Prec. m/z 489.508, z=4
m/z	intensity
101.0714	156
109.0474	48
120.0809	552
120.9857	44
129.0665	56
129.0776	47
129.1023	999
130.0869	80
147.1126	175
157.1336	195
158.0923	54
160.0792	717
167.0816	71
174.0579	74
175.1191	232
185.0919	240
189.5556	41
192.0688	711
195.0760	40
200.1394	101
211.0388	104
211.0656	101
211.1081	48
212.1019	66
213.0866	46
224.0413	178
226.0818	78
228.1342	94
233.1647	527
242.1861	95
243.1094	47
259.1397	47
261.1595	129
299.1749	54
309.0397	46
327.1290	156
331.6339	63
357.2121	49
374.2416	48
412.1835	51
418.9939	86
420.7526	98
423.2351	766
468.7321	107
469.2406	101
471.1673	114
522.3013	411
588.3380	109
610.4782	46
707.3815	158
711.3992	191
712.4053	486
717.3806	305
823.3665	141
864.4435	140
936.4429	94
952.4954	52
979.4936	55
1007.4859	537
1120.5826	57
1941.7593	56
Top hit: IHRGDDEIAIQNAVFTR
Probability correct: 99%
Could also be: none in contention
Modifications: none | Elemental formula: C84H135N27O27 | Protein: Probable tartrate dehydrogenase/decarboxylase (ycsA, P42958) | Residues: 146-162 | Species: Bacillus subtilis | Order not fixed by the main ion series: I1-E7, N12-A13, F15-T16
Fragment ions: y3 = 423.2351 | F immonium = 120.0809 | b9 = 1007.4859 | y4 = 522.3013 | y1 = 175.1191 | y6 = 707.3815 | Q immonium = 101.0714 | b7 = 823.3665 | b8(2+) = 468.7321 | b8 = 936.4429 | b10 = 1120.5826 | a9 = 979.4936 | y1-NH3 = 158.0923 | b7(2+) = 412.1835 | y2-NH3 = 259.1397

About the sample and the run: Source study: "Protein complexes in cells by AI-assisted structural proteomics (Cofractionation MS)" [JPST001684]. Organism(s): Bacillus subtilis subsp. subtilis str. 168. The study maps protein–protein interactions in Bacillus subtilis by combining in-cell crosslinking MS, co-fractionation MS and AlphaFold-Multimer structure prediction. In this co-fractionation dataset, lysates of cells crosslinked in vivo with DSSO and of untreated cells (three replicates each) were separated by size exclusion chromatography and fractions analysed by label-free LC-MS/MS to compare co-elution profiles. The proteins had been digested by trypsin. Measurements were performed with Q Exactive as the instrument.